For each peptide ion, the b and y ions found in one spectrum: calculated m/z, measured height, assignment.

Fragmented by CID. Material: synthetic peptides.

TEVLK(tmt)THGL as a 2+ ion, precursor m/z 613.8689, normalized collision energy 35
[
231.098=13 <b2>
326.182=23 <y3>
330.166=13 <b3>
392.748=8 <y5 2+>
400.758=2 <b5 2+>
427.230=30 <y4>
443.250=4 <b4>
449.290=32 <y6 2+>
498.824=98 <y7 2+>
519.811=57 <b7 2+>
548.322=100 <b8 2+>
563.345=11 <y8 2+>
784.488=32 <y5>
800.508=53 <b5>
897.572=15 <y6>
901.556=42 <b6>
996.640=6 <y7>
1038.615=2 <b7>
]

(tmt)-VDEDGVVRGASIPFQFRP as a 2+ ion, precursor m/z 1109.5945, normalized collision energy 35
[
329.239=2 <b1>
444.266=12 <b2>
573.308=2 <b3>
614.330=2 <b10 2+>
657.846=3 <b11 2+>
688.335=39 <b4>
694.367=3 <y5>
745.357=1 <b5>
762.915=2 <b13 2+>
765.931=100 <y14 2+>
791.420=11 <y6>
823.444=12 <y15 2+>
836.449=2 <b14 2+>
844.425=3 <b6>
887.965=73 <y16 2+>
900.478=7 <b15 2+>
904.504=25 <y7>
943.493=3 <b7>
945.479=6 <y17 2+>
974.012=3 <b16 2+>
991.536=5 <y8>
1052.063=45 <b17 2+>
1062.573=25 <y9>
1099.594=3 <b8>
1119.595=10 <y10>
1227.653=2 <b10>
1374.764=4 <y12>
1427.769=5 <b12>
1530.854=27 <y14>
1645.881=1 <y15>
1774.923=2 <y16>
]

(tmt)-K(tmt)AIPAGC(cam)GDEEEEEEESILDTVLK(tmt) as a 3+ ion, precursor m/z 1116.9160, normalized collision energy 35
[
376.276=28 <y1>
386.278=11 <b3 2+>
470.323=6 <b5 2+>
489.360=54 <y2>
559.355=4 <y8 2+>
578.849=1 <b7 2+>
587.428=12 <b1>
588.428=21 <y3>
607.360=1 <b8 2+>
658.465=22 <b2>
664.873=38 <b9 2+>
688.398=4 <y10 2+>
689.476=53 <y4>
729.395=14 <b10 2+>
771.549=58 <b3>
793.916=22 <b11 2+>
804.503=70 <y5>
858.437=33 <b12 2+>
917.587=100 <y6>
922.959=38 <b13 2+>
939.639=9 <b5>
946.483=4 <y14 2+>
987.480=51 <b14 2+>
996.661=6 <b6>
1011.004=1 <y15 2+>
1030.671=23 <y7>
1052.001=51 <b15 2+>
1068.518=1 <y16 2+>
1097.028=1 <y17 2+>
1156.691=2 <b7>
1160.039=75 <b17 2+>
1205.554=1 <y19 2+>
1213.713=1 <b8>
1216.581=81 <b18 2+>
1246.746=20 <y9>
1273.123=91 <b19 2+>
1289.599=19 <y21 2+>
1328.740=10 <b9>
1330.636=94 <b20 2+>
1346.141=2 <y22 2+>
1375.788=20 <y10>
1381.660=44 <y23 2+>
1430.694=58 <b22 2+>
1457.782=5 <b10>
1487.236=35 <b23 2+>
1504.831=10 <y11>
1586.825=7 <b11>
1633.873=9 <y12>
1715.867=4 <b12>
1762.916=6 <y13>
1844.910=2 <b13>
1891.958=4 <y14>
1973.953=1 <b14>
]

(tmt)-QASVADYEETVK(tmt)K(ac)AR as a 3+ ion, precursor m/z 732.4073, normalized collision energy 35
[
358.229=8 <b1>
387.263=1 <y4 2+>
416.262=3 <y3>
429.266=6 <b2>
436.798=1 <y5 2+>
487.321=10 <y6 2+>
516.298=6 <b3>
551.843=18 <y7 2+>
615.366=7 <b4>
616.364=6 <y8 2+>
686.403=6 <b5>
697.896=100 <y9 2+>
755.409=3 <y10 2+>
773.519=5 <y4>
790.928=7 <y11 2+>
801.430=51 <b6>
840.462=5 <y12 2+>
872.588=3 <y5>
883.978=14 <y13 2+>
890.480=11 <b12 2+>
919.497=26 <y14 2+>
964.494=5 <b7>
973.636=4 <y6>
975.533=15 <b13 2+>
1011.051=27 <b14 2+>
1093.536=7 <b8>
1102.678=2 <y7>
1222.579=4 <b9>
1231.721=2 <y8>
1394.784=2 <y9>
1580.848=1 <y11>
]

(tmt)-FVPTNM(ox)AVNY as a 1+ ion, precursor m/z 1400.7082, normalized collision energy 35
[
476.307=43 <b2>
573.360=1 <b3>
613.265=5 <y5>
674.407=11 <b4>
727.308=5 <y6>
788.450=28 <b5>
925.408=77 <y8>
935.486=19 <b6>
1006.523=36 <b7>
1024.477=23 <y9>
1105.591=100 <b8>
1219.634=80 <b9>
]

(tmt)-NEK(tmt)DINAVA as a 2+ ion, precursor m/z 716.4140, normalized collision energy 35
[
344.213=2 <b1>
473.256=46 <b2>
529.816=6 <b5 2+>
544.811=1 <y8 2+>
586.837=32 <b6 2+>
602.314=3 <y6>
622.356=72 <b7 2+>
671.890=100 <b8 2+>
830.514=1 <b3>
945.541=5 <b4>
959.572=4 <y7>
1058.625=2 <b5>
1088.615=2 <y8>
]

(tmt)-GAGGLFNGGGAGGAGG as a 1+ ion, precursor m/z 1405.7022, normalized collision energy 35
[
415.250=5 <b3>
472.272=19 <b4>
560.242=2 <y9>
585.356=40 <b5>
674.285=4 <y10>
732.424=42 <b6>
821.354=4 <y11>
846.467=82 <b7>
903.489=31 <b8>
934.438=1 <y12>
960.510=43 <b9>
991.459=4 <y13>
1017.531=64 <b10>
1048.481=7 <y14>
1088.569=83 <b11>
1119.518=4 <y15>
1145.590=53 <b12>
1202.612=75 <b13>
1273.649=100 <b14>
1330.670=51 <b15>
]

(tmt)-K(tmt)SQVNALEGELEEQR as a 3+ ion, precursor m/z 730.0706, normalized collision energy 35
[
294.218=3 <b1 2+>
303.178=29 <y2>
337.677=6 <y5 2+>
402.198=39 <y6 2+>
430.709=2 <y7 2+>
432.220=17 <y3>
451.297=27 <b4 2+>
508.319=83 <b5 2+>
543.837=78 <b6 2+>
561.263=10 <y4>
587.428=8 <b1>
600.379=57 <b7 2+>
644.312=1 <y11 2+>
664.901=72 <b8 2+>
674.460=35 <b2>
693.847=17 <y12 2+>
757.933=100 <b10 2+>
801.392=1 <y14 2+>
802.519=9 <b3>
803.389=12 <y6>
814.475=21 <b11 2+>
860.411=77 <y7>
878.996=64 <b12 2+>
901.587=9 <b4>
943.517=76 <b13 2+>
989.453=54 <y8>
1007.547=17 <b14 2+>
1015.630=44 <b5>
1086.667=7 <b6>
1102.537=26 <y9>
1173.575=15 <y10>
1199.751=5 <b7>
1287.618=16 <y11>
1328.794=2 <b8>
1386.686=5 <y12>
1514.858=2 <b10>
1601.777=2 <y14>
]

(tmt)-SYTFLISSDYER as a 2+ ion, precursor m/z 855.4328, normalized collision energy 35
[
317.202=11 <b1>
378.662=2 <y6 2+>
467.225=100 <y3>
480.266=11 <b2>
491.746=3 <y8 2+>
565.280=4 <y9 2+>
581.313=27 <b3>
582.252=13 <y4>
615.804=1 <y10 2+>
669.284=7 <y5>
728.382=39 <b4>
756.316=43 <y6>
869.400=18 <y7>
954.550=56 <b6>
982.484=24 <y8>
1041.582=16 <b7>
1128.614=2 <b8>
1129.552=22 <y9>
1230.600=24 <y10>
1243.641=84 <b9>
1393.663=19 <y11>
1406.704=3 <b10>
1535.747=30 <b11>
]